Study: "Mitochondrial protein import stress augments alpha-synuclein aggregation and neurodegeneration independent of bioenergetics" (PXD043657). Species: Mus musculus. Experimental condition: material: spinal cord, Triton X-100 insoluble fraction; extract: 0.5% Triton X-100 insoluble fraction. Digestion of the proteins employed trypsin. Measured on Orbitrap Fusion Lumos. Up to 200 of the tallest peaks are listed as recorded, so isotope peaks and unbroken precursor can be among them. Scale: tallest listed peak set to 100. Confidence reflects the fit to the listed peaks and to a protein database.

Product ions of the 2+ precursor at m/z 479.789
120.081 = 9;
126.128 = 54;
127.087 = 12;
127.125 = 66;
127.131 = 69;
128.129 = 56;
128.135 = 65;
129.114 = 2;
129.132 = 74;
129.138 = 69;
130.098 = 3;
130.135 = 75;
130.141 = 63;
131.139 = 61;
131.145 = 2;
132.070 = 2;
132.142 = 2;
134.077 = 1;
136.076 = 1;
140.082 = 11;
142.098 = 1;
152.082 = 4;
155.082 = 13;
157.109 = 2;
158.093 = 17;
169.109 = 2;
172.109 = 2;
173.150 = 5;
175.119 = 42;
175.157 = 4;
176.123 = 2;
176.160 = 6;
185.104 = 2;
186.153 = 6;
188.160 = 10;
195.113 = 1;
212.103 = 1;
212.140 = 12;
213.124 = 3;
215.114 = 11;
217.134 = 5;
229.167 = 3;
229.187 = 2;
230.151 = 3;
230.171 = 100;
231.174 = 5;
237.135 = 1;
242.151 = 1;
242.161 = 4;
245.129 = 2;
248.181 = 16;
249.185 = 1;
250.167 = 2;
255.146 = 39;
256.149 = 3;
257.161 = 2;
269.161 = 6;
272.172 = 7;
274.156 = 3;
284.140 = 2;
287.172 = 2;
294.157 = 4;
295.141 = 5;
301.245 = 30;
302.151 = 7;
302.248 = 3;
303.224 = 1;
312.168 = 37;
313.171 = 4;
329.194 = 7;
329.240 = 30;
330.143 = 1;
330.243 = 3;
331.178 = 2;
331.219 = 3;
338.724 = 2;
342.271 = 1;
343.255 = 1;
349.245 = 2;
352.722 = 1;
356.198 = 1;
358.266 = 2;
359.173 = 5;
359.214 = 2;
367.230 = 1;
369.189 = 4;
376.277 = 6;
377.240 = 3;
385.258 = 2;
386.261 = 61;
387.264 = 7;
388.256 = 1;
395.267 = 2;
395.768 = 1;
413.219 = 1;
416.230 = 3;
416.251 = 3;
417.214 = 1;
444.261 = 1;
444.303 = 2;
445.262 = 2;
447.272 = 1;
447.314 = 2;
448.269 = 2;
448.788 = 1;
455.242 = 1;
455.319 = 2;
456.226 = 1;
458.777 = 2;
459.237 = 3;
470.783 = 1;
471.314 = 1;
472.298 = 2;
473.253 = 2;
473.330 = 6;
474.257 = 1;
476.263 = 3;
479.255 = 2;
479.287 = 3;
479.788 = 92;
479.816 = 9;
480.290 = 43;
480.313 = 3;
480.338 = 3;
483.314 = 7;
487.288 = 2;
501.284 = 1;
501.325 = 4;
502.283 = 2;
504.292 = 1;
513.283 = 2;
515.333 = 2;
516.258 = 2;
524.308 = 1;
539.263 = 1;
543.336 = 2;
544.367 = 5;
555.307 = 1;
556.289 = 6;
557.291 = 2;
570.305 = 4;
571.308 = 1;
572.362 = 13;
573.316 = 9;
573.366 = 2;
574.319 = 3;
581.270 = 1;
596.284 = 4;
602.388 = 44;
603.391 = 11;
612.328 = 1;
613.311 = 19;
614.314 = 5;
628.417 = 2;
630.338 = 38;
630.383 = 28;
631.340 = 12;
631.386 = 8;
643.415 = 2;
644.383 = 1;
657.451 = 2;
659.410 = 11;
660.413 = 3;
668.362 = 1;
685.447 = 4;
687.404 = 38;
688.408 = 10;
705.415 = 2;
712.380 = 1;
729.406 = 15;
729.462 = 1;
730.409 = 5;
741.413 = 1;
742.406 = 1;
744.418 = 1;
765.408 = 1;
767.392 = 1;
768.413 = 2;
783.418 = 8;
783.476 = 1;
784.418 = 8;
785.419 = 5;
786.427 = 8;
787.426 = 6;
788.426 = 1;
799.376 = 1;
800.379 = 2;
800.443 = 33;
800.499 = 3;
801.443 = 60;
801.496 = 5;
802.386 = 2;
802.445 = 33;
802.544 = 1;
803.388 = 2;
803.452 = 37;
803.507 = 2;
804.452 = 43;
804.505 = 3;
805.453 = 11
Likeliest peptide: [TMT6plex]-VGPFGPR - 0.99
Protein: Erythrocyte membrane protein band 4.1 like 3 (Epb41l3, A0A5F8MPE1) | Taxon: Mus musculus | Neutral mass: 957.563 Da
Fragment annotation:
- 230.17: tag ion
- 479.79: precursor^2
- 130.14: tag reporter
- 129.13: tag reporter
- 129.14: tag reporter
- 127.13: tag reporter
- 127.13: tag reporter
- 128.14: tag reporter
- 130.14: tag reporter
- 386.26: b2
- 131.14: tag reporter
- 128.13: tag reporter
- 126.13: tag reporter
- 602.39: a4
- 480.29: precursor^2 iso1
- 175.12: y1
- 255.15: y2-NH3
- 630.34: y6
- 687.40: b5
- 312.17: y3-NH3
- 329.24: b1
- 301.25: a1
- 630.38: b4
- 613.31: y6-NH3
- 158.09: y1-NH3
- 155.08: int GP
- 631.34: y6 iso1
- 127.09: int GP-CO
- 603.39: a4 iso1
- 659.41: a5
- 688.41: b5 iso1
- 573.32: y5
- 120.08: Imm-F
- 631.39: b4 iso1
- 272.17: y2
- 329.19: y3
- 302.15: int GPF
- 387.26: b2 iso1
- 483.31: b3
- 556.29: y5-NH3
- 359.17: int GPFG
- 231.17: tag ion iso1
- 614.31: y6-NH3 iso1
- 217.13: int PF-CO
- 313.17: y3-NH3 iso1
- 459.24: y4-NH3
- 256.15: y2-NH3 iso1
- 660.41: a5 iso1
- 302.25: a1 iso1
- 574.32: y5 iso1
- 330.24: b1 iso1
- 476.26: y4
- 131.15: tag reporter
- 157.11: y1-H2O
- 176.12: y1 iso1
- 455.32: a3
- 358.27: a2
- 132.14: tag reporter iso1
- 245.13: int PF
- 557.29: y5-NH3 iso1
- 129.11: Imm-R
- 470.78: precursor-H2O^2